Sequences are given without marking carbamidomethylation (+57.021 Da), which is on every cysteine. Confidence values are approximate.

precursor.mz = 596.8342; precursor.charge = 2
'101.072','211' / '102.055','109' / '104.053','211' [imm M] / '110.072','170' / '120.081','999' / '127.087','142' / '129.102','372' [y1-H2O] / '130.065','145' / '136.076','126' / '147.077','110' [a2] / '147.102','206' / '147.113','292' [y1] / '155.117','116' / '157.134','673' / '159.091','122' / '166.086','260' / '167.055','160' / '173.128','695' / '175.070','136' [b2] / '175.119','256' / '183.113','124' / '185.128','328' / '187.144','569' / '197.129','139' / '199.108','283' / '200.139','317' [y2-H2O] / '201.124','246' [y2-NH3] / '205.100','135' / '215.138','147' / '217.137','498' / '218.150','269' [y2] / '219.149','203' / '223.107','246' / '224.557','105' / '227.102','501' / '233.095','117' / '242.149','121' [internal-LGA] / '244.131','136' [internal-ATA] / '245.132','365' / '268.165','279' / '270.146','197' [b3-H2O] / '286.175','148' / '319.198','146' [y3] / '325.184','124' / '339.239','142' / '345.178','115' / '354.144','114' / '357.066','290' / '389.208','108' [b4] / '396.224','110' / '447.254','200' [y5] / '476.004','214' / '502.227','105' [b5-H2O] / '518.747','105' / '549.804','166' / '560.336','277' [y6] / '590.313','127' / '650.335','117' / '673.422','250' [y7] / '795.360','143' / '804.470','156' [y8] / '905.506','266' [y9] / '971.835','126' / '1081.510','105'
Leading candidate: SSITMILGATAK - very high
Mods: none | Elemental formula: C51H93N13O17S | Precursor mass error: +0.5 ppm | Explained intensity: 27% | Backbone bonds with an ion: 9 of 11 | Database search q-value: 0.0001

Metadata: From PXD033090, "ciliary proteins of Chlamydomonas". The biological source of the sample is Chlamydomonas reinhardtii. The sample: strain: 21gr (CC-1690, mt+); genotype: wild type; material: cilia. Digested with trypsin. The mass spectrometer used was Q Exactive HF, with HCD as the fragmentation method.